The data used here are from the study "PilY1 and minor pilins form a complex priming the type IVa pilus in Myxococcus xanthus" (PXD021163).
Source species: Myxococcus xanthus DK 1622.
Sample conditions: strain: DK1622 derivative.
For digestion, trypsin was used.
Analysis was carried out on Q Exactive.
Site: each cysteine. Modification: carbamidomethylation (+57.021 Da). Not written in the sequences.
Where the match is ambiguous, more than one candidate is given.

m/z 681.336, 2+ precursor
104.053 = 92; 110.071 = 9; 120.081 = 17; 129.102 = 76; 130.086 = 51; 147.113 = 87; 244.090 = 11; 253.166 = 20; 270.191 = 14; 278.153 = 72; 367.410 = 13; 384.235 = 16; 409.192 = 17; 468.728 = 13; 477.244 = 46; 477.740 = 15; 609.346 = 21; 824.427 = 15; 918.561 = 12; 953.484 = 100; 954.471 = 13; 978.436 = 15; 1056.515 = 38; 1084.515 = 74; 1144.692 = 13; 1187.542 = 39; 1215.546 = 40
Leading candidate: IRNPQTNEMMK (confident)
Modified residues: none | Calculated mass: 1360.6591 Da | Intensity explained: 82% | Bonds covered: 7 of 10 | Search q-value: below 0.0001 | Species: Myxococcus xanthus | Residues the ladder does not order: I1-R2, P4-Q5, T6-N7
Fragment assignments: [(104.053, "Imm-M"), (129.102, "y1-H2O"), (130.086, "y1-NH3"), (147.113, "y1"), (244.090, "int(NE)"), (253.166, "b2-NH3"), (270.191, "b2"), (278.153, "y2"), (384.235, "b3"), (409.192, "y3"), (468.728, "b8-NH3++"), (477.244, "b8++"), (609.346, "b5"), (824.427, "b7"), (953.484, "b8"), (978.436, "y8"), (1084.515, "b9"), (1215.546, "b10")]